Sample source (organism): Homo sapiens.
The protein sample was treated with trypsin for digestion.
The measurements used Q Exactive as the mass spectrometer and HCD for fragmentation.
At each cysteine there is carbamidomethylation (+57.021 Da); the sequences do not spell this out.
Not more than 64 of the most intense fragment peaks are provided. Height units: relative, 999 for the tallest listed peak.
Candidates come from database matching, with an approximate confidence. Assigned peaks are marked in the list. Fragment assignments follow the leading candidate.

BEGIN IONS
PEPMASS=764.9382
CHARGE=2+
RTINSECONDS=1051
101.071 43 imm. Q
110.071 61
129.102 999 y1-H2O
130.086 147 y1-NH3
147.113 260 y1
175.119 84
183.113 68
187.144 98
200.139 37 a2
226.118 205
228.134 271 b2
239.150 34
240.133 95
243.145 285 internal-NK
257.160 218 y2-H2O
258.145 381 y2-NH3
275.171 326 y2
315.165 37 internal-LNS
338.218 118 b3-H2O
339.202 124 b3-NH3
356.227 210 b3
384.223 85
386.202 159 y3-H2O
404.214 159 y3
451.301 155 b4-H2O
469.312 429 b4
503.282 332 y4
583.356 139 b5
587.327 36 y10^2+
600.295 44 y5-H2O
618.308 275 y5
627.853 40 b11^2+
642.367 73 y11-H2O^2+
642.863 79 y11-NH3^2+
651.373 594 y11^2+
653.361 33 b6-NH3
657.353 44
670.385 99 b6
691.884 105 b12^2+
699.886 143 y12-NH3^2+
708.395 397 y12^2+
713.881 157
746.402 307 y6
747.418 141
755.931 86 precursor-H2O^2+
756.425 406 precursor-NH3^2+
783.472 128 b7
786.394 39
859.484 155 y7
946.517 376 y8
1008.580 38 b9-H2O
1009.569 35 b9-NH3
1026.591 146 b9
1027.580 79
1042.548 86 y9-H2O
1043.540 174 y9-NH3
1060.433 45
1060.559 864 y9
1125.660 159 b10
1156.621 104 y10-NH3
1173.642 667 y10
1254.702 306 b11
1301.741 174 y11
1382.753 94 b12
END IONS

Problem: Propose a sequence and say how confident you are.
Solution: INKLNSIKDVEQK
Match probability: 99%

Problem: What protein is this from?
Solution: ATP-binding cassette sub-family E member 1 (ABCE1, P61221), residues 577 to 589.

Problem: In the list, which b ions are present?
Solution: b2, b3, b4, b5, b6, b7, b9, b10, b11 and b12.

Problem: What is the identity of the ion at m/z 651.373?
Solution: The peak at m/z 651.373 is assigned to y11^2+, which represents the last 11 residues (KLNSIKDVEQK), charge 2+.